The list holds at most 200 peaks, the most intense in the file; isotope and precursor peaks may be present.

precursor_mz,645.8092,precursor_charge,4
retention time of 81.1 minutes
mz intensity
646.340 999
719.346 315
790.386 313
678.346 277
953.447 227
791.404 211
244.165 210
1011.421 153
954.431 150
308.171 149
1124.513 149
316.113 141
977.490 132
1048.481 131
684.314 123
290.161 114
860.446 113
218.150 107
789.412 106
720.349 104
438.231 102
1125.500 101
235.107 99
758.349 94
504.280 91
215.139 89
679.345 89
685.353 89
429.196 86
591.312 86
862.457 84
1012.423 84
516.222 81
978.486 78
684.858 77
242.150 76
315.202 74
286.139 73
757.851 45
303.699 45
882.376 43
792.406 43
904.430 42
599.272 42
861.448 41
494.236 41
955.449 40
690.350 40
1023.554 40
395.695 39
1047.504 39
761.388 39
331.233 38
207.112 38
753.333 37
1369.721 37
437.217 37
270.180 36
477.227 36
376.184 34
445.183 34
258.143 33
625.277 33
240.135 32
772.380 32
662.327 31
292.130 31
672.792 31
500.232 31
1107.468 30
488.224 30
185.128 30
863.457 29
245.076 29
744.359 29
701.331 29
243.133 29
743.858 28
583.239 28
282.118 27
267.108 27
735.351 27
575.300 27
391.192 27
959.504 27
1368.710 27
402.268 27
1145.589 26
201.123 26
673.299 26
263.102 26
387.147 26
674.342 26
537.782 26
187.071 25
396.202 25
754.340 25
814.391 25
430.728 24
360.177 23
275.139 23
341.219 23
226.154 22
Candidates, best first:
#1 GLHEGMQEEIKDFIYAGSHYQK: 99%
PTMs: none
Molecular formula: C115H170N30O36S
Share of listed intensity explained: 36%
Taxon: Streptococcus mutans
Residues the ladder does not order: G1-H3, K11-D12, Y20-K22
Matched peaks:
m/z 719.346: y_6
m/z 790.386: y_7
m/z 953.447: y_8
m/z 1011.421: b_9
m/z 308.171: b_3
m/z 1124.513: b_10
m/z 684.314: b_12++
m/z 290.161: b_3-H2O
m/z 720.349: y_6 13C
m/z 438.231: y_3
m/z 758.349: y_19+++
m/z 504.280: int(IKDF)
m/z 1012.423: b_9 13C
m/z 516.222: int(SHYQ)
m/z 757.851: b_13++
m/z 882.376: b_8
m/z 494.236: b_5
m/z 395.695: y_7++
m/z 753.333: b_7
m/z 437.217: b_4
m/z 477.227: y_8++
m/z 376.184: int(DFI)
m/z 445.183: int(GSHY)
m/z 258.143: y_2-NH3
m/z 625.277: b_6
m/z 772.380: y_7-H2O
m/z 662.327: y_5
m/z 292.130: int(YAG)
m/z 500.232: int(QEEI)
m/z 1107.468: b_10-NH3
m/z 701.331: y_6-H2O
m/z 282.118: int(GSH)
m/z 575.300: y_4
m/z 754.340: b_7 13C
m/z 814.391: b_14++
m/z 360.177: y_6++
Looks chimeric with: VADEKFVAVDALSFEAPK (3+, m/z 646.01): y_2 244.165, b_3 286.139, y_3 315.202, y_5 591.312, y_6 678.346, b_6 690.350, b_7 789.412, b_8 860.446, y_9 977.490, b_11 1145.589

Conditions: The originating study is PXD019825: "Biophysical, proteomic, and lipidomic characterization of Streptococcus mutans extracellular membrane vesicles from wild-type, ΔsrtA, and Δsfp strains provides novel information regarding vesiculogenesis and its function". Source species: Streptococcus mutans serotype C. The peptides result from digestion with trypsin. MS used: Q Exactive HF.